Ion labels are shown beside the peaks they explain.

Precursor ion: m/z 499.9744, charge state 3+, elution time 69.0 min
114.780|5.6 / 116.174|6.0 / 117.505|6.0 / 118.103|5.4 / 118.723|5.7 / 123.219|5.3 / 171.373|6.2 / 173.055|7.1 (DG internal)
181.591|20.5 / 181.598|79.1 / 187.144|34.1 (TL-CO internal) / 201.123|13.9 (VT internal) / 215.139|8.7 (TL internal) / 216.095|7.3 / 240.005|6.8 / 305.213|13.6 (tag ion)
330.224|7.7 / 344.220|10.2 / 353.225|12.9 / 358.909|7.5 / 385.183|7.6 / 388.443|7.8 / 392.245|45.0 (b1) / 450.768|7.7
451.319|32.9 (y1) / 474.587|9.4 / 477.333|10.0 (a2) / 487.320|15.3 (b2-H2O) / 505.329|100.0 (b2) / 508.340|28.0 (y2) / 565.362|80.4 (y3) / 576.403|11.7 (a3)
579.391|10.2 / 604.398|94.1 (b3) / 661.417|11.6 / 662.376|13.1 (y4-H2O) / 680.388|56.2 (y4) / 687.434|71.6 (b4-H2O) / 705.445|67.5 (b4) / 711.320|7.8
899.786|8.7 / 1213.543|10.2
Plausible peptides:
#1 [TMTpro]-SLVTLDGGK[TMTpro] (99%)
Elemental formula: C54[13C]14H118N12[15N]4O20
Precursor error: -3.0 ppm
Matched intensity: 72%
Cleavages seen: 8 of 8
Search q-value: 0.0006
Organism: Mus musculus
Stretches of unproven order: none

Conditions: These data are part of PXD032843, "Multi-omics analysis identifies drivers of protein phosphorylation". The sample comes from Mus musculus. Conditions of this sample: strain: Collaborative Cross strains (mixed in multiplex); material: heart; treatment: fasted 6 hours; extract: Fe-NTA phosphopeptide enrichment; multiplexed samples: male and female mice of 58 Collaborative Cross strains plus pooled reference. The protease used was trypsin. Fragmentation technique: HCD.